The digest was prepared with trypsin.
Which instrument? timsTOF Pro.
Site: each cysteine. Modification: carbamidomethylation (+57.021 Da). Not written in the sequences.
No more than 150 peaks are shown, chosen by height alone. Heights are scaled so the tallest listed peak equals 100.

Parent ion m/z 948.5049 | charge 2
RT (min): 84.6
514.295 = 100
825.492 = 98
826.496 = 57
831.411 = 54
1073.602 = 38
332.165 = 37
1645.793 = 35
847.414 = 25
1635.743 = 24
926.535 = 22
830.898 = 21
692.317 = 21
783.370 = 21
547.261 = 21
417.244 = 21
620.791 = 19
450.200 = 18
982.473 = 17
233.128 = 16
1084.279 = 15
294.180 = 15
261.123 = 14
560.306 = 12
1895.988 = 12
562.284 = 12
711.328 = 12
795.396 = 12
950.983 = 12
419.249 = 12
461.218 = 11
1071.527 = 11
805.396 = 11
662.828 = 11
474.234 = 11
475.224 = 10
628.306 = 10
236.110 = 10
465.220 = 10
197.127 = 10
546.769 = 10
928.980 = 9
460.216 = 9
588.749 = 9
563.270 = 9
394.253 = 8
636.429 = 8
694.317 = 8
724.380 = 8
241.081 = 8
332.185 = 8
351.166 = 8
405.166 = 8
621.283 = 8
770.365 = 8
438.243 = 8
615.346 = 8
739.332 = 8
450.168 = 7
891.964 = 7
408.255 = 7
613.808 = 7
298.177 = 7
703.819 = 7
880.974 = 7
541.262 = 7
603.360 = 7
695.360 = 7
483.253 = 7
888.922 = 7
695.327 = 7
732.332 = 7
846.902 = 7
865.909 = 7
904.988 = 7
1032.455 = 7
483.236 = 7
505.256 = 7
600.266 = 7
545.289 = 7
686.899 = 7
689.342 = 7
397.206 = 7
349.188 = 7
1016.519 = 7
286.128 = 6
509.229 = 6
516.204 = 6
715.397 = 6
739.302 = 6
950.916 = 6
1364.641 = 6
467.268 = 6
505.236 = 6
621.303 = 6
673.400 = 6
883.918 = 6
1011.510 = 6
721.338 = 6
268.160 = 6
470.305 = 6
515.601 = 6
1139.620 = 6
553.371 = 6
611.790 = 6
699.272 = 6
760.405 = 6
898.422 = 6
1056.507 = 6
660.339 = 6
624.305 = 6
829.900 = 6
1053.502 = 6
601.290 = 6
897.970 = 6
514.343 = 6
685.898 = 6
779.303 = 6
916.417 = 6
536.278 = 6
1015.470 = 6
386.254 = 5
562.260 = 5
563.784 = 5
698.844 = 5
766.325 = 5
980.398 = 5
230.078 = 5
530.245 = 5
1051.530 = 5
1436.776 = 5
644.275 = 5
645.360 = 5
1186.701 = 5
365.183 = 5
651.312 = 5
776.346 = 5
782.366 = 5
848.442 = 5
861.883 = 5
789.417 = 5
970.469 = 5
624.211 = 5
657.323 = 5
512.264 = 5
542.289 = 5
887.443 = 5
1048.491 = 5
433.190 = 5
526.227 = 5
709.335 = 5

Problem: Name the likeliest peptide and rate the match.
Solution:
1. M[+15.9949]IAQSYIFTPTLPGVNK	0.99

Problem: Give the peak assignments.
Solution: 233.13 -> a2, 261.12 -> b2, 332.17 -> b3, 417.24 -> y4, 450.20 -> AQSY internal, 460.22 -> b4, 514.30 -> y5, 547.26 -> b5, 692.32 -> b6-H2O, 805.40 -> b7-H2O, 825.49 -> y8, 826.50 -> y8 iso1, 926.54 -> y9, 970.47 -> b8, 1053.50 -> b9-H2O, 1071.53 -> b9, 1073.60 -> y10, 1186.70 -> y11, 1436.78 -> y13

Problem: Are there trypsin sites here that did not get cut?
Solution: None present.

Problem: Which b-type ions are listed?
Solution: b2, b3, b4, b5, b8 and b9.

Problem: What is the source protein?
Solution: Uncharacterized protein C663.15c (SPCC663.15c, O74521), residues 50 to 66.